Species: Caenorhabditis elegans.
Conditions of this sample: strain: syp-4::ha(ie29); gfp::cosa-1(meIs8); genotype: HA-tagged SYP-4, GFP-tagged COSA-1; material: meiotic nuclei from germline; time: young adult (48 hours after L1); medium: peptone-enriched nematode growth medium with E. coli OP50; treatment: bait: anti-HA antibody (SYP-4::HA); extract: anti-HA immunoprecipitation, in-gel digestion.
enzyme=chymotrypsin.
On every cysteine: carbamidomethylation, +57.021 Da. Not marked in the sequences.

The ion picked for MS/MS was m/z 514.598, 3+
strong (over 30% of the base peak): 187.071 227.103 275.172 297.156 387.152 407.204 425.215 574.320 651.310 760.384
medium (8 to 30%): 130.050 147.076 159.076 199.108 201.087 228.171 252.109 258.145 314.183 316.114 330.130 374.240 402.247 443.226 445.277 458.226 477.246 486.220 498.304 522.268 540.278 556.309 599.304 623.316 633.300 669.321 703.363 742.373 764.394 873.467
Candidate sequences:
  EGKQPEIGEEAVKQ (prob. 99%)
Modifications: none
Molecular formula: C65H108N18O25
Theoretical neutral mass: 1540.7733 Da
Matched intensity: 84%
Cleavages seen: 11 of 13
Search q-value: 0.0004
Order not shown by the fragments: E1-G2, K3-Q4
Assignments: y1 at 147.076, y2 at 275.172, y3 at 374.240, y4 at 445.277, y5 at 574.320, y6 at 703.363, y7 at 760.384, y8 at 873.467, b2 at 187.071, b4 at 443.226, b5 at 540.278, b6 at 669.321, y1-NH3 at 130.050, y2-NH3 at 258.145, y5-H2O at 556.309, y7-H2O at 742.373, b3-H2O at 297.156, b4-H2O at 425.215, b5-H2O at 522.268, b6-H2O at 651.310, b7-H2O at 764.394, a2 at 159.076, internal PE-CO at 199.108, internal EA at 201.087, internal PE at 227.103, internal VK at 228.171, internal GKQ at 314.183, internal GEE at 316.114, internal EEA at 330.130, internal GEEA at 387.152